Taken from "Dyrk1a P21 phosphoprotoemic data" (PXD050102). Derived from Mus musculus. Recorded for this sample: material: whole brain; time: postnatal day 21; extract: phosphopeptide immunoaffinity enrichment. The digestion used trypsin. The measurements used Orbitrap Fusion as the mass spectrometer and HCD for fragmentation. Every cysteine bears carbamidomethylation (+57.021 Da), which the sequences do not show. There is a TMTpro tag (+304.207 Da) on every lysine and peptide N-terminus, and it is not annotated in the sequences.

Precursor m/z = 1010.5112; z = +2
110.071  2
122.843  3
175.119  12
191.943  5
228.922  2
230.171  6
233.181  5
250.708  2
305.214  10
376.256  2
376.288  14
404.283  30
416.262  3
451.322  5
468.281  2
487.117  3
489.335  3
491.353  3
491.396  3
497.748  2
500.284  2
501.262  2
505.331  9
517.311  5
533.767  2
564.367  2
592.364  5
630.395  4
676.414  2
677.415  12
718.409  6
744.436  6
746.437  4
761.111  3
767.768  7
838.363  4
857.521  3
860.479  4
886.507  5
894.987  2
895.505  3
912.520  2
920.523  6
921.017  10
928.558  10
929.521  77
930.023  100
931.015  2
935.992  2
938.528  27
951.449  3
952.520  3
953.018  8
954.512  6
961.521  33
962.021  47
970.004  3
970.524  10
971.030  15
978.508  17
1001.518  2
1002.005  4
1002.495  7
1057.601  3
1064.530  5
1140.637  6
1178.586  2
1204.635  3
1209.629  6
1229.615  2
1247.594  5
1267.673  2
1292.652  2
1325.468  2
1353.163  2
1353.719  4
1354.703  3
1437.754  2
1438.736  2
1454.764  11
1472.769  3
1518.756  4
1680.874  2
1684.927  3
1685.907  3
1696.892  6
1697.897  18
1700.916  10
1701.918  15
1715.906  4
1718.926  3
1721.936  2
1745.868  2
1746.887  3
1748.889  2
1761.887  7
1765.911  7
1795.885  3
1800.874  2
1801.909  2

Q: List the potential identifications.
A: VTSGS(+79.97)M(+15.99)EALNLTQLR
Conf.: highly likely

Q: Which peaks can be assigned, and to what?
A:
- y1, 175.119
- tag ion, 305.214
- a1, 376.288
- b1, 404.283
- y3, 416.262
- y4-NH3, 500.284
- b2, 505.331
- y4, 517.311
- a3, 564.367
- b3, 592.364
- y5, 630.395
- b5-H3PO4, 718.409
- y6, 744.436
- y7, 857.521
- y8, 928.558
- prec-H3PO4²⁺, 961.521
- prec-H3PO4²⁺+i, 962.021
- prec-CH4SO²⁺, 978.508
- prec-NH3²⁺, 1002.005
- y9, 1057.601
- y10-CH4SO, 1140.637
- y10, 1204.635
- b10-H3PO4, 1292.652
- y14-H3PO4, 1518.756

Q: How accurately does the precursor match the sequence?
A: Since the calculated m/z is 1010.5089, the error works out to +2.3 ppm.

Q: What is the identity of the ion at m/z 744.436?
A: It is y6 at m/z 744.436: the last 6 residues (NLTQLR), charge 1+.

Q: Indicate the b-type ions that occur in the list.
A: b1, b2 and b3.